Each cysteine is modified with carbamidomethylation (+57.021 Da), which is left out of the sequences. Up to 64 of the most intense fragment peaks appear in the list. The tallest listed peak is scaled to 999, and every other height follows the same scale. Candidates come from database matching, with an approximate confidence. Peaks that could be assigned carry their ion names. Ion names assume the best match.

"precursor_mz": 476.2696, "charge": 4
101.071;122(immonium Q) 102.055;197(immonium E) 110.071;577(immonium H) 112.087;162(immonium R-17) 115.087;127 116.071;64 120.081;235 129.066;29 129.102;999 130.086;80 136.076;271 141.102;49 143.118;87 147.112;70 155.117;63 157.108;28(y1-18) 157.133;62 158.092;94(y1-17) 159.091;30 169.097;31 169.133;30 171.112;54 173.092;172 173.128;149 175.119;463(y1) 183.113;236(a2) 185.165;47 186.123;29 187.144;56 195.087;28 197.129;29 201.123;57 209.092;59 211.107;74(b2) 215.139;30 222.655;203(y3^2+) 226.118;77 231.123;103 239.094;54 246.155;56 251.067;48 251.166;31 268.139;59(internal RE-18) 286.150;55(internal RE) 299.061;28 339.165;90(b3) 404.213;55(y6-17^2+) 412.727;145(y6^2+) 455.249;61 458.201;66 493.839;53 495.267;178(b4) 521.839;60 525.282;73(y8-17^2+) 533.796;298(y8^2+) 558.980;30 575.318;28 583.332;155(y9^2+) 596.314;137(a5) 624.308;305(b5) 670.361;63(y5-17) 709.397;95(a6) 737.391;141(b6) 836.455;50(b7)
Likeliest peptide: [-17.0265]-QVQREIVNKHNELRR
Estimated probability: 99%
Lower-ranked matches: none
Modifications: cyclisation to pyroglutamate on the N-terminus | Chemical formula: C80H136N30O24 | Calculated monoisotopic mass: 1901.0344 Da | Bonds covered: 9 of 14 | Taxon: Homo sapiens

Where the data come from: Biological source: Homo sapiens. Experimental condition: method: Q Exactive, nanoUPLC C18, data-dependent MS/MS; material: archaeological dental calculus; extract: FASP tryptic peptides. Fragmentation type: HCD.